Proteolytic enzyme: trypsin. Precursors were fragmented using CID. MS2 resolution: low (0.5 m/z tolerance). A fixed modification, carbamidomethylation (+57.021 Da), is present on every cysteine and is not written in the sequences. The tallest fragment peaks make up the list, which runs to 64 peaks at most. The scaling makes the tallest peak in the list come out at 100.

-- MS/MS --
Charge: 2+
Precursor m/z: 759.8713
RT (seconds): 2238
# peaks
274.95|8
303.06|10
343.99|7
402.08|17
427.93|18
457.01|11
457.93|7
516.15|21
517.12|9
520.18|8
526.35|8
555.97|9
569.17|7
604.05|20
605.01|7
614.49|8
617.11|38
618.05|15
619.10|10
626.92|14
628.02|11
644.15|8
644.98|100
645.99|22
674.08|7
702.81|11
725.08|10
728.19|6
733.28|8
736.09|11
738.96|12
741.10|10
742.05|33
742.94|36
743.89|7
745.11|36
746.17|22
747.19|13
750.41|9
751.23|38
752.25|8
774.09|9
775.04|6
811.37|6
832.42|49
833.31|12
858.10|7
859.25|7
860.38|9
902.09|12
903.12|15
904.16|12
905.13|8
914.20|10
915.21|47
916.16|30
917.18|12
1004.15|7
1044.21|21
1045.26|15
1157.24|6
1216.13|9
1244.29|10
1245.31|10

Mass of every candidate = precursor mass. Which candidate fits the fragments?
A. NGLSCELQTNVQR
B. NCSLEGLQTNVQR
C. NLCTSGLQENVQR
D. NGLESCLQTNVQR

Answer: B

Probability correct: 99%
Fragment assignments: 303.06 y2; 402.08 y3; 516.15 y4; 617.11 y5; 745.11 y6; 858.10 y7; 915.21 y8; 1044.21 y9; 1157.24 y10; 1244.29 y11; 702.81 y12++; 274.95 b2; 604.05 b5; 774.09 b7; 902.09 b8; 728.19 y6-NH3; 343.99 b3-H2O; 457.01 b4-H2O; 644.15 b6-NH3; 517.12 y4 isotope; 605.01 b5 isotope; 618.05 y5 isotope; 746.17 y6 isotope; 916.16 y8 isotope; 1045.26 y9 isotope